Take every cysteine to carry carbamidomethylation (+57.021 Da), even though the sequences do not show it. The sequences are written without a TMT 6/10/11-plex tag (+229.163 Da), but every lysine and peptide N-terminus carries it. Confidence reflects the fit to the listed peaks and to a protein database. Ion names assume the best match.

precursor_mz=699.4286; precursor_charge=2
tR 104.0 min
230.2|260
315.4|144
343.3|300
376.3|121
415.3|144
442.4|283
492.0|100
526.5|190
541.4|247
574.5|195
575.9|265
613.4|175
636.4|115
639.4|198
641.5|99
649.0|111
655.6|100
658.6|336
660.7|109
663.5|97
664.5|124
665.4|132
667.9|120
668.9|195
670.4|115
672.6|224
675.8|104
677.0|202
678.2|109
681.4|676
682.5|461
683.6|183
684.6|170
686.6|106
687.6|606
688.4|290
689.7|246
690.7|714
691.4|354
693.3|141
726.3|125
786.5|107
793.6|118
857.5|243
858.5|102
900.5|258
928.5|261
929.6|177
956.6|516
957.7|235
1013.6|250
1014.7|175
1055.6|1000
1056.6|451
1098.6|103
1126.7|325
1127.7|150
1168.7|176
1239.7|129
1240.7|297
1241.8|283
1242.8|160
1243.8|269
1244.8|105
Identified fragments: 726.3 [y6] | 857.5 [y7] | 956.6 [y8] | 1055.6 [y9] | 343.3 [b1] | 442.4 [b2] | 541.4 [b3] | 786.5 [b5] | 900.5 [b6] | 1013.6 [b7] | 1126.7 [b8] | 690.7 [precursor-H2O 2+] | 691.4 [precursor-NH3 2+] | 858.5 [y7 isotope] | 957.7 [y8 isotope] | 1014.7 [b7 isotope] | 1056.6 [y9 isotope] | 1127.7 [b8 isotope]
Leading candidate: IVVMNNLLPR (99%)
Calculated monoisotopic mass: 1396.8427 Da
Mass error: -0.1 ppm
Intensity explained: 39%
Backbone bonds with an ion: 8 of 9
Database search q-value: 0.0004
Order not fixed by the main ion series: P9-R10

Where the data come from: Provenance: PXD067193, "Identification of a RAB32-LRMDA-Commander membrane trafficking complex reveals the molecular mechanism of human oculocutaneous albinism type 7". In terms of species, the sample is from Homo sapiens. Sample conditions: material: GFP-trap pulldown from cultured cells; treatment: GFP-trap pull-down; method: TMT 10plex, high-pH fractionated, SPS-MS3, Proteome Discoverer result file. The proteins underwent trypsin digestion. Tandem mass spectra were obtained by CID. The fragment scans are low resolution (about ±0.5 m/z).